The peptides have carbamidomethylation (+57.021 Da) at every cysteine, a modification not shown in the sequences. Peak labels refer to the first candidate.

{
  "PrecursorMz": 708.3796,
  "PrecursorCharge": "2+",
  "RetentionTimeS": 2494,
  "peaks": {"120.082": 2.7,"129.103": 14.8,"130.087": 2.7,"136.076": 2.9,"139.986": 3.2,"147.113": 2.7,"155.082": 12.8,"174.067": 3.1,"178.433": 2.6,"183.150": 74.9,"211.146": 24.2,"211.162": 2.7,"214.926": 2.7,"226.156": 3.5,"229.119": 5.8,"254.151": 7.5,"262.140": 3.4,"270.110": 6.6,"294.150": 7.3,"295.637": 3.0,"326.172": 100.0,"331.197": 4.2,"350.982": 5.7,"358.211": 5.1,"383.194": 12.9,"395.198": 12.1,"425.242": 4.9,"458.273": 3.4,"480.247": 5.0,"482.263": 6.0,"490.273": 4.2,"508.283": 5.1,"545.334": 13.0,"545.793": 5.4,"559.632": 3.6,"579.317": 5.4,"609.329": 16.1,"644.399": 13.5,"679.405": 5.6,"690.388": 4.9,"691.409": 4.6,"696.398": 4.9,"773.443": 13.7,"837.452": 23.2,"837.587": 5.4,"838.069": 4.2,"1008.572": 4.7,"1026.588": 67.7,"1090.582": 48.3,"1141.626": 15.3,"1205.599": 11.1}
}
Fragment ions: y1 +K at 147.113, y2 +M(ox) at 294.150, y3 +T at 395.198, y4 +L at 508.283, y5 +T at 609.329, y7 +EV at 837.452, y10 +PGV at 1090.582, y10++ at 545.793, y11 +D at 1205.599, b2 +PL at 211.146, b3 +D at 326.172, b5 +PG at 480.247, b6 +V at 579.317, y1-H2O at 129.103, y1-NH3 at 130.087, y3-CH4SO at 331.197, y4-H2O at 490.273, y5-CH4SO at 545.334, y6-CH4SO at 644.399, y6-H2O at 690.388, y7-CH4SO at 773.443, y10-CH4SO at 1026.588, a2 at 183.150, PG internal at 155.082, LD internal at 229.119, PGV internal at 254.151, DPG internal at 270.110, LDPG internal at 383.194, PGVEV internal at 482.263
ID: PLDPGVEVTLTM(ox)K
Certainty: high, 99%
Elemental formula: C62H106N14O21S
Calculated monoisotopic mass: 1414.7378 Da
Mass error: +4.9 ppm
Share of listed intensity explained: 85%
Stretches of unproven order: P1-L2, P4-G5, E7-V8

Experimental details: The sample under study is from Homo sapiens. Precursors were fragmented using HCD.